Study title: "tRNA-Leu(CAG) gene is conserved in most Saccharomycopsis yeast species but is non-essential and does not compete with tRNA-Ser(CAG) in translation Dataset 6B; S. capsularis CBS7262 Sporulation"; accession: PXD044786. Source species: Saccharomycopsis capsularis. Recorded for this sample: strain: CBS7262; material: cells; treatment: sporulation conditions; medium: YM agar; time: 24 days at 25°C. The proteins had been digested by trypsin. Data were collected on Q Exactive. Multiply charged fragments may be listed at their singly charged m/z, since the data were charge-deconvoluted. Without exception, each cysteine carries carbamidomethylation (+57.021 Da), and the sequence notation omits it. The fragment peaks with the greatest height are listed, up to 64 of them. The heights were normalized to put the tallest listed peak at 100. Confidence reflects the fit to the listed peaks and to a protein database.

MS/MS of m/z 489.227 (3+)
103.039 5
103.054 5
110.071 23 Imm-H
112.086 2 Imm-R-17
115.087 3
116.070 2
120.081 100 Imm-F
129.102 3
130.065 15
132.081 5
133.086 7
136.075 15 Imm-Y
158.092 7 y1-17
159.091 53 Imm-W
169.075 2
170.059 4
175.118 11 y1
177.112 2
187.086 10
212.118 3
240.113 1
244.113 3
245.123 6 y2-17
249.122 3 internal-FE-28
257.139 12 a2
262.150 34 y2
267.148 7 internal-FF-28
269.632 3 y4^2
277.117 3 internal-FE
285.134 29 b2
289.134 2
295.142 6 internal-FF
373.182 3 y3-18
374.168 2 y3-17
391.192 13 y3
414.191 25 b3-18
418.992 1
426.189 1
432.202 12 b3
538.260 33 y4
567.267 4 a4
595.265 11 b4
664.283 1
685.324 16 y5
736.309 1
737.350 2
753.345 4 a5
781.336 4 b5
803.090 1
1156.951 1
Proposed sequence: HFFYWFFESR (prob. 99%)
Modified residues: none | Formula: C76H88N16O15 | Calculated mass: 1464.6615 Da | Intensity explained: 84% | Neutral mass: 1464.659 Da